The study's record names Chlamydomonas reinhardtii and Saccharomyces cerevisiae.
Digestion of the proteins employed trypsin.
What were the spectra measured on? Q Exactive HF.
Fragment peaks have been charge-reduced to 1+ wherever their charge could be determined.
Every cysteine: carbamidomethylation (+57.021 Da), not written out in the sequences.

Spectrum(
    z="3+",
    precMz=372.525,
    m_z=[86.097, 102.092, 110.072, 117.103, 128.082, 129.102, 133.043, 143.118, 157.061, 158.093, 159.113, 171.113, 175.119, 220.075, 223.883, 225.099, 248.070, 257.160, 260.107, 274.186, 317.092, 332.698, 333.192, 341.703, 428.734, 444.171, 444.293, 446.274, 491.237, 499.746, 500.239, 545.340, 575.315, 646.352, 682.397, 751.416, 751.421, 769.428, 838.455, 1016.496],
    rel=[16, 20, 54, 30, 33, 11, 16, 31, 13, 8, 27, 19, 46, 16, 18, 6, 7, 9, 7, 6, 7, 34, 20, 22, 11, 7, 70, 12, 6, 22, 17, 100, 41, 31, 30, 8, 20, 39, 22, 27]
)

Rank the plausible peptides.
1. VCSSHTGLVR - firm

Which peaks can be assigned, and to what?
* 86.097 = imm. L/I
* 110.072 = imm. H
* 133.043 = imm. C(cam)
* 143.118 = internal-GL-CO
* 158.093 = y1-NH3
* 171.113 = internal-GL
* 175.119 = y1
* 220.075 = internal-CS-CO
* 225.099 = internal-SH
* 248.070 = internal-CS
* 257.160 = y2-NH3
* 260.107 = b2
* 274.186 = y2
* 332.698 = y6-H2O^2
* 333.192 = y6-NH3^2
* 341.703 = y6^2
* 428.734 = y8^2
* 444.293 = y4
* 499.746 = y9-H2O^2
* 500.239 = y9-NH3^2
* 545.340 = y5
* 682.397 = y6
* 751.421 = y7-H2O
* 769.428 = y7
* 838.455 = y8-H2O
* 1016.496 = y9

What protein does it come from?
Small ribosomal subunit protein uS14B (RPS29B, P41058, Saccharomyces cerevisiae), residues 23 to 32.

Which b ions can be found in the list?
b2.